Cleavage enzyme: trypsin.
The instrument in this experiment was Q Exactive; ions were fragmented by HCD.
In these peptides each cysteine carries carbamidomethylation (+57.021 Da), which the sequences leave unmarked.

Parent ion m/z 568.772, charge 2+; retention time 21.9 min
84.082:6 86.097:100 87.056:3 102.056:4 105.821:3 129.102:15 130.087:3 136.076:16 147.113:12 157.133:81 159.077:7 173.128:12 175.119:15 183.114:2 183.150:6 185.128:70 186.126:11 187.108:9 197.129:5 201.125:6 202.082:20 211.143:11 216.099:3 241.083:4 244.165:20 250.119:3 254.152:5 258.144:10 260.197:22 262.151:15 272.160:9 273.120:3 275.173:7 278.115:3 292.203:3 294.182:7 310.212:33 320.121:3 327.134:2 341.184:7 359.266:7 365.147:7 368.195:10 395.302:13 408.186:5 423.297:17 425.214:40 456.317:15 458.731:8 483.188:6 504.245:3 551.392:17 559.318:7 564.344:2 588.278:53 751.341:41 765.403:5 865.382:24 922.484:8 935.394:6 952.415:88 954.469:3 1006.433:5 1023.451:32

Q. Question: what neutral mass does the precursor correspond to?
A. In daltons, 1135.529, from (m/z − 1.00728) × 2.

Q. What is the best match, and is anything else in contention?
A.
#1 LASNYYYSR [0.99]

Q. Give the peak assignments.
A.
  86.10 L/I immonium
  87.06 N immonium
  136.08 Y immonium
  157.13 a2
  159.08 int. AS
  175.12 y1
  185.13 b2
  202.08 int. SN
  244.17 a3
  250.12 int. NY-CO
  254.15 b3-H2O
  262.15 y2
  272.16 b3
  273.12 int. ASN
  278.12 int. NY
  327.13 int. YY
  365.15 int. SNY
  368.20 b4-H2O
  408.19 y3-NH3
  425.21 y3
  588.28 y4
  751.34 y5
  865.38 y6
  935.39 y7-NH3
  952.42 y7
  1006.43 y8-NH3
  1023.45 y8

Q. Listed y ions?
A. y1, y2, y3, y4, y5, y6, y7 and y8.